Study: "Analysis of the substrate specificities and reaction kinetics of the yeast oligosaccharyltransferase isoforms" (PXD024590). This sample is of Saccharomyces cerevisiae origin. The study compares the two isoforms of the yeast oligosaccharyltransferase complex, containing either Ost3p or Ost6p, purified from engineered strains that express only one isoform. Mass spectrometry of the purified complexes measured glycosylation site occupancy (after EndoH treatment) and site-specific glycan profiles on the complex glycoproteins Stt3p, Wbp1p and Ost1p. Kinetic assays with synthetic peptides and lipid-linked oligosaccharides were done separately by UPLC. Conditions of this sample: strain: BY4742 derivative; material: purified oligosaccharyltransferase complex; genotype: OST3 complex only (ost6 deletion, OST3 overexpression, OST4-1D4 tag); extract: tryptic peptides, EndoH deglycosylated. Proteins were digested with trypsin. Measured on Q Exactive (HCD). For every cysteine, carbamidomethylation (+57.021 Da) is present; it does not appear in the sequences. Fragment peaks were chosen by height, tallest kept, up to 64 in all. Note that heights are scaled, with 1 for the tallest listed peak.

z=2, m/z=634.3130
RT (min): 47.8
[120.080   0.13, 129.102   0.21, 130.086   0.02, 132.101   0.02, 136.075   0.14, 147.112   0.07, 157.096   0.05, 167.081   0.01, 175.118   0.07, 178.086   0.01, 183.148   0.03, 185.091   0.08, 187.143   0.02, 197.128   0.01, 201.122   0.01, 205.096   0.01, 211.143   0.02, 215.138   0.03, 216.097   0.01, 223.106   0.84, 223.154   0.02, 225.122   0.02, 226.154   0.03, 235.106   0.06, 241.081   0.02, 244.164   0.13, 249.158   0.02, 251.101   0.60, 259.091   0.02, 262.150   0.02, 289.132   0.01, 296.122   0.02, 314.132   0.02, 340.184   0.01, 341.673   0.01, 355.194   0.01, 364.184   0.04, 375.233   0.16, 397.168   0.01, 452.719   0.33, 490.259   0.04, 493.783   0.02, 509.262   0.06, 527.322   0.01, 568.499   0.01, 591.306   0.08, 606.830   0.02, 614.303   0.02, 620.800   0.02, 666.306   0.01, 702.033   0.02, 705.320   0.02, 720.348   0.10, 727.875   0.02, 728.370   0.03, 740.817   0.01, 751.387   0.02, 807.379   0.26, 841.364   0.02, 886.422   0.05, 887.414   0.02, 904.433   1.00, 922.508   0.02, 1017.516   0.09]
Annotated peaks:
175.12 y1
262.15 y2
375.23 y3
490.26 y4
591.31 y5
720.35 y6
807.38 y7
904.43 y8
452.72 y8^2+
1017.52 y9
509.26 y9^2+
251.10 b2
364.18 b3
886.42 y8-H2O
223.11 a2
157.10 PS-CO internal
167.08 PS-H2O internal
183.15 LP-CO internal
185.09 PS internal
201.12 IS internal
211.14 LP internal
296.12 PSE-H2O internal
314.13 PSE internal
136.08 Y immonium
Proposed peptides: {"SYLPSETDISR": 0.99}
Mods: none
Molecular formula: C54H86N14O21
Calculated monoisotopic mass: 1266.6092 Da
Error: +1.8 ppm
Cleavages seen: 9 of 10
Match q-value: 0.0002
From protein: 1-phosphatidylinositol 3-phosphate 5-kinase FAB1 (FAB1, P34756)
Position in protein: 1479-1489
Organism: Saccharomyces cerevisiae
Measured neutral mass: 1266.611 Da